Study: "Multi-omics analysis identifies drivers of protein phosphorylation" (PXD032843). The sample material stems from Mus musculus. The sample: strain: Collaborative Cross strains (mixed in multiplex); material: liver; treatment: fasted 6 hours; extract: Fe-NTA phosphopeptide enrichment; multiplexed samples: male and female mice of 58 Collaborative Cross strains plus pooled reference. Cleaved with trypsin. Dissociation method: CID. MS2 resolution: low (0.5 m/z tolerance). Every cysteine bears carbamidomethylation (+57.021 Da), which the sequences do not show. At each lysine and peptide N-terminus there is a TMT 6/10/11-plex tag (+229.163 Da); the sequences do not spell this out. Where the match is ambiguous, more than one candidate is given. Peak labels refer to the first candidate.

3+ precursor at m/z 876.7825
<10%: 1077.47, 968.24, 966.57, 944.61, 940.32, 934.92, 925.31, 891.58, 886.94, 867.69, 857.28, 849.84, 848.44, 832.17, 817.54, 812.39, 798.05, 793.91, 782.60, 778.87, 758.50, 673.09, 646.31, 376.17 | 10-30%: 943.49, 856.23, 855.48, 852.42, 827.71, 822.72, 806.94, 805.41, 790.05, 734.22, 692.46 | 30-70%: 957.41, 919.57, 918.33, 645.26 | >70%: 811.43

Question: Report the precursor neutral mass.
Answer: The expression (m/z − 1.00728) × 3 evaluates to 2627.326 Da.

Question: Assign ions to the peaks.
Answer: {"y_1+": 376.17, "y_4+": 645.26, "y_4+ iso1": 646.31, "b_5+": 734.22, "y_12++": 778.87, "y_14-H3PO4++": 806.94, "b_15++": 852.42, "b_16-H3PO4++": 886.94, "y_15++": 891.58, "b_7+": 918.33, "y_6+": 925.31, "y_7-H3PO4+": 940.32, "b_17-H3PO4++": 943.49}

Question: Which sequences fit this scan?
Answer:
1. GVNYALAPGSQTSDLS[Phospho]LPDGK | high